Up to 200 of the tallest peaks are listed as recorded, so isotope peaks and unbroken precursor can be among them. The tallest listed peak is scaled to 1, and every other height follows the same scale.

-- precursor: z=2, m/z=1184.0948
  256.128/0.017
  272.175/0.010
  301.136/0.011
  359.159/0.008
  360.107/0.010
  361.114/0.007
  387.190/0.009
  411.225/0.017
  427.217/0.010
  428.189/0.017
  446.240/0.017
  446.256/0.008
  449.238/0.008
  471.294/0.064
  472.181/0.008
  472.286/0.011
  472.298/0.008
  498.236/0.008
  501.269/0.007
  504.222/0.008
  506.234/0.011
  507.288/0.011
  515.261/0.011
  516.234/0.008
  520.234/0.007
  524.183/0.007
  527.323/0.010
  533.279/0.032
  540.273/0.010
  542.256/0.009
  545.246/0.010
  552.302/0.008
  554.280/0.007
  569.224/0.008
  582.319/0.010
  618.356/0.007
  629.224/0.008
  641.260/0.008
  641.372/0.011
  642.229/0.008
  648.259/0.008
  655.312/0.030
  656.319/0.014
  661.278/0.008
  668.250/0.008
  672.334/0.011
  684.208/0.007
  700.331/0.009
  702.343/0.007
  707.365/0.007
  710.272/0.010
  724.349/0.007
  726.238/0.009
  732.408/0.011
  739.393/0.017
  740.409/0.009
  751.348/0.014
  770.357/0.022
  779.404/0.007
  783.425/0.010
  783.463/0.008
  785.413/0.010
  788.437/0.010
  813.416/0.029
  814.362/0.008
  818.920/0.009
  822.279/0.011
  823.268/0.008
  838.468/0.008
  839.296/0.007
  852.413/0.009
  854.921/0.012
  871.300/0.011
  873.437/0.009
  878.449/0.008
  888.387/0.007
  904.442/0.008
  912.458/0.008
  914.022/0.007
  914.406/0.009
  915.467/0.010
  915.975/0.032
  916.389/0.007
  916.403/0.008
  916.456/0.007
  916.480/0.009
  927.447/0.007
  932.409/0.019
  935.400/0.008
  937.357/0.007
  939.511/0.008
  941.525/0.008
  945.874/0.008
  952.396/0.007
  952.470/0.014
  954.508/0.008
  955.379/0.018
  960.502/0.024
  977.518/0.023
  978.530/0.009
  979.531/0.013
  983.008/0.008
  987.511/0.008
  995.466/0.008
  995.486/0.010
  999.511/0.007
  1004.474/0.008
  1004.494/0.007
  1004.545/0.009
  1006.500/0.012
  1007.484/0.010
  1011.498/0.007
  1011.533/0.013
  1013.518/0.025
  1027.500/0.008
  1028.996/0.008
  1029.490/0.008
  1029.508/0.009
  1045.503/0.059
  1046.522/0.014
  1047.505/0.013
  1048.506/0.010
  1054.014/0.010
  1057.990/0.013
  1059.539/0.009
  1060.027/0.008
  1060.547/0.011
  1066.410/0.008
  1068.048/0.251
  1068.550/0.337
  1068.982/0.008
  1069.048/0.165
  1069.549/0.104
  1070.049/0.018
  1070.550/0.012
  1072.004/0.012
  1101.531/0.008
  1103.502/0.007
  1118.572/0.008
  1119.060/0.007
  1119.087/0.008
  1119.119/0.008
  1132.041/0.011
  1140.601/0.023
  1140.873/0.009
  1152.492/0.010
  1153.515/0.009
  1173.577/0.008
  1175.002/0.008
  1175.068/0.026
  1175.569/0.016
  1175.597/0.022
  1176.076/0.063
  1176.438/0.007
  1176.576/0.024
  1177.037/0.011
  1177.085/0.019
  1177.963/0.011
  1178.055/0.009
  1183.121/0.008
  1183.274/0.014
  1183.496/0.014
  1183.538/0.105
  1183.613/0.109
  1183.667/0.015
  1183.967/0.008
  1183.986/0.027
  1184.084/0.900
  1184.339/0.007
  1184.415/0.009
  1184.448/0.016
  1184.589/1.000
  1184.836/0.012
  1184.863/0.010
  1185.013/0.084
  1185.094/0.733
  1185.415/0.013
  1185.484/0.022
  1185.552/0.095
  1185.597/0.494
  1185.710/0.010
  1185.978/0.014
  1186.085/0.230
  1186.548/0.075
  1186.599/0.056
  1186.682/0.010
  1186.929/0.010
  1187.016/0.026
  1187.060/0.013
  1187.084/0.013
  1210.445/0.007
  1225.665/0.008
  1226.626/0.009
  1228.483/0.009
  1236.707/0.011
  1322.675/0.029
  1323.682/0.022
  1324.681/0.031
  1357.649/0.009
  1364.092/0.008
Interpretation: MTPPDLNYLPVDVEHLSPAMK
Estimated confidence: fairly high, 90%
Modified residues: none | Calculated mass: 2366.1650 Da | Precursor error: +4.2 ppm | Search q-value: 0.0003
Explained peaks: y4 at 446.240, y5 +S at 533.279, y7 +HL at 783.425, y8 +E at 912.458, y9 +V at 1011.533, y12 +PVD at 1322.675, y19++ at 1068.048, y20++ +T at 1118.572, b6 at 655.312, b8 +NY at 932.409, b9 +L at 1045.503, y5-H2O at 515.261, y19-NH3++ at 1059.539, b7-H2O at 751.348, b8-H2O at 914.406, b9-H2O at 1027.500, b15-H2O++ at 852.413, b17-H2O++ at 952.470, precursor-H2O++ at 1175.068, precursor-NH3++ at 1175.597, precursor++ at 1184.084, int. SPA at 256.128, int. PVDV at 411.225, int. PPDLNY at 700.331, b6 13C at 656.319, y19++ 13C at 1068.550, y19++ 13C2 at 1069.048, y19++ 13C3 at 1069.549, precursor-H2O++ 13C at 1175.569, y12 13C at 1323.682, y12 13C2 at 1324.681

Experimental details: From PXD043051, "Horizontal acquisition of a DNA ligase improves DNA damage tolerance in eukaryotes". The biological source of the sample is Adineta vaga. The sample: material: whole animal soluble protein extract. Proteins were subjected to digestion with trypsin. The mass spectrometer was timsTOF Pro.